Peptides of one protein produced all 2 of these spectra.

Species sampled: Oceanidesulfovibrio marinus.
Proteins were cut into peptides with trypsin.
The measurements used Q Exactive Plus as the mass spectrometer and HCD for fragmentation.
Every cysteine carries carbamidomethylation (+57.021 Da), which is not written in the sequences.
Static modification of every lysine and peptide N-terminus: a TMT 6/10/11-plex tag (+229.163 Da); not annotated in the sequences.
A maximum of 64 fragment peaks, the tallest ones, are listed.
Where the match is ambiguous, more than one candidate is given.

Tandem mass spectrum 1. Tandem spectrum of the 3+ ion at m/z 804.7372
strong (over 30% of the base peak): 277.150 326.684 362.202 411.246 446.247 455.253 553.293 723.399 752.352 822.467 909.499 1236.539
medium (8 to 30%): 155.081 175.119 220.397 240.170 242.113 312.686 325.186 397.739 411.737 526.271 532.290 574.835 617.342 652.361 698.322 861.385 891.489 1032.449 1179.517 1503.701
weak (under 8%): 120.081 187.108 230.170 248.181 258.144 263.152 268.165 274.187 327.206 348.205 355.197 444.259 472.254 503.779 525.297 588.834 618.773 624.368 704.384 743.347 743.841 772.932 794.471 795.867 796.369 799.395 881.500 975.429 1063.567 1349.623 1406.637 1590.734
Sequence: EGHVAVSPGLGFGNYGDDHVR
Estimated confidence: 99%
Competing matches: -
Fragment matches:
175.119,y1
274.187,y2
411.246,y3
526.271,y4
698.322,y6
861.385,y7
975.429,y8
1032.449,y9
1179.517,y10
1236.539,y11
618.773,y11++
1349.623,y12
1406.637,y13
1503.701,y14
752.352,y14++
1590.734,y15
795.867,y15++
553.293,b3
277.150,b3++
652.361,b4
326.684,b4++
723.399,b5
362.202,b5++
822.467,b6
411.737,b6++
909.499,b7
455.253,b7++
503.779,b8++
1063.567,b9
532.290,b9++
588.834,b10++
617.342,b11++
743.347,y14-H2O++
743.841,y14-NH3++
891.489,b7-H2O
446.247,b7-H2O++
525.297,a3
624.368,a4
794.471,a6
881.500,a7
155.081,int. PG
187.108,int. VS
242.113,int. SPG
258.144,int. AVS
268.165,int. PGL
325.186,int. PGLG
355.197,int. AVSP
472.254,int. PGLGF
120.081,immonium F
230.170,tag ion
796.369,y15++ iso1

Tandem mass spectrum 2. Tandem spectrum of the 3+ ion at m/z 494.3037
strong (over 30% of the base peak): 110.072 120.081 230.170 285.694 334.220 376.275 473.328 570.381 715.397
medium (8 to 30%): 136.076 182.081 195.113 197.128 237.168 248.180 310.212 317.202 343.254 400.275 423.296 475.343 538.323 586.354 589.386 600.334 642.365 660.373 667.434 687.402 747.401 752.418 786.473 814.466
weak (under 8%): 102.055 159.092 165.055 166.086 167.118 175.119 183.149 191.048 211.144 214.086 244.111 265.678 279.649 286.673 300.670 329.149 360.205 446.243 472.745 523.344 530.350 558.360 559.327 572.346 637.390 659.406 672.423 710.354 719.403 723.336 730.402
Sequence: IGWEVPPPK
Estimated confidence: 99%
Competing matches: -
Fragment matches:
376.275,y1
473.328,y2
237.168,y2++
570.381,y3
285.694,y3++
667.434,y4
334.220,y4++
343.254,b1
400.275,b2
586.354,b3
715.397,b4
814.466,b5
558.360,a3
687.402,a4
786.473,a5
167.118,int. PP-CO
195.113,int. PP
197.128,int. VP
102.055,immonium E
159.092,immonium W
230.170,tag ion

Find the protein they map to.
Aminotransferase (DQK91_00465, A0A6P1ZKY0).

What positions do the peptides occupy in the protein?
IGWEVPPPK (313-321), EGHVAVSPGLGFGNYGDDHVR (349-369).

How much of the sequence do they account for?
A total of 30 of 398 residues (8%).